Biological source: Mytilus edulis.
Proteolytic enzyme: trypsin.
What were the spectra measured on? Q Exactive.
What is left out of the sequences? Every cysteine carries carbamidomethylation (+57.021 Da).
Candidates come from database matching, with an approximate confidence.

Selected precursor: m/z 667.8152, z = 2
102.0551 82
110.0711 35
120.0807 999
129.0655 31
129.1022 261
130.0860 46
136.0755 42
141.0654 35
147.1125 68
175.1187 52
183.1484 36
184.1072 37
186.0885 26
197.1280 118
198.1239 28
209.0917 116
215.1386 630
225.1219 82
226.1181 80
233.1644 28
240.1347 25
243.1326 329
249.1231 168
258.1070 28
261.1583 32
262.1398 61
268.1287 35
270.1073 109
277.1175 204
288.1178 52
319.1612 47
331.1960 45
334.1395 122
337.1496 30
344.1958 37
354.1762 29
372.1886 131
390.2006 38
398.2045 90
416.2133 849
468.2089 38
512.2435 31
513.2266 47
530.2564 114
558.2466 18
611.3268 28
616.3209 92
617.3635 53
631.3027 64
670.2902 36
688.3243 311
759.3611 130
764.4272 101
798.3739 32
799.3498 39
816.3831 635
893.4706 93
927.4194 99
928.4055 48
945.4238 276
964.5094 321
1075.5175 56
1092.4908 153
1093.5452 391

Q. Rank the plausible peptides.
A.
* ELFEGAGTNPGDK (confidence 0.99)

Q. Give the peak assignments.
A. 102.0551 (a1+), 120.0807 (imm. F), 129.0655 (internal GA), 129.1022 (y1-H2O+), 130.0860 (y1-NH3+), 147.1125 (y1+), 186.0885 (internal GAG), 215.1386 (a2+), 225.1219 (b2-H2O+), 233.1644 (internal LF-CO), 243.1326 (b2+), 249.1231 (internal FE-CO), 258.1070 (internal EGA), 261.1583 (internal LF), 262.1398 (y2+), 270.1073 (internal PGD), 277.1175 (internal FE), 319.1612 (y3+), 334.1395 (internal FEG), 372.1886 (b3-H2O+), 390.2006 (b3+), 398.2045 (y4-H2O+), 416.2133 (y4+), 512.2435 (y5-H2O+), 513.2266 (y5-NH3+), 530.2564 (y5+), 631.3027 (y6+), 688.3243 (y7+), 759.3611 (y8+), 798.3739 (y9-H2O+), 799.3498 (y9-NH3+), 816.3831 (y9+), 927.4194 (y10-H2O+), 928.4055 (y10-NH3+), 945.4238 (y10+), 1092.4908 (y11+)

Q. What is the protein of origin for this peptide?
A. ATPeV0D (MEDL_1625, A0A8S3PWX2), residues 205 to 217.